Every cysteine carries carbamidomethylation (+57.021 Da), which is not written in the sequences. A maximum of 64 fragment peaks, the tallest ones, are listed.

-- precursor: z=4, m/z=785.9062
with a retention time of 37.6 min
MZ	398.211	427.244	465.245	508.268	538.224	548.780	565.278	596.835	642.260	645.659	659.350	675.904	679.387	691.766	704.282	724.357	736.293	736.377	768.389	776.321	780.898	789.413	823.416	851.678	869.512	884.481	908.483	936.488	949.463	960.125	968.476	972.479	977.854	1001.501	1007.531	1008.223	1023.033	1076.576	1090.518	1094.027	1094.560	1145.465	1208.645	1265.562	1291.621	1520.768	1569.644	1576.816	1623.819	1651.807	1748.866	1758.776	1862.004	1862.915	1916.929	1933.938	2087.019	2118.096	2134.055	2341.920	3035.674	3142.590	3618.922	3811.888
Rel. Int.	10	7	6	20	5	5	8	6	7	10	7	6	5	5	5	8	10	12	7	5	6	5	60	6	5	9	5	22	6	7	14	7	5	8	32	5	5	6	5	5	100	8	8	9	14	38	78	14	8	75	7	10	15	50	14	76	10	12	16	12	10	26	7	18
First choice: KVADALTNAVAHVDDMPNALSALSDLH(ox)AHK
Confidence: 20%
Other contenders: KVADALTNAVAHVDDMPNALSALSDLHAH(ox)K, 20%
The site of the modification is ambiguous.
Interpreted peaks under the best match:
508.27: y4+
736.38: y6+
823.42: y7+
884.48: b9+
936.49: y8+
1007.53: y9+
1094.03: b22-H2O++
1094.56: y10+
1520.77: b15+
1623.82: a16+
1651.81: b16+
1748.87: b17+
1862.92: b18+
1916.93: b19-NH3+
1933.94: b19+
2087.02: y19+
2134.06: b21+

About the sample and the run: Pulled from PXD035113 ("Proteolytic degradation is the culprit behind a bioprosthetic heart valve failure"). Organism: Homo sapiens. The peptides come from proteins digested with trypsin. Mass spectrometer: maXis.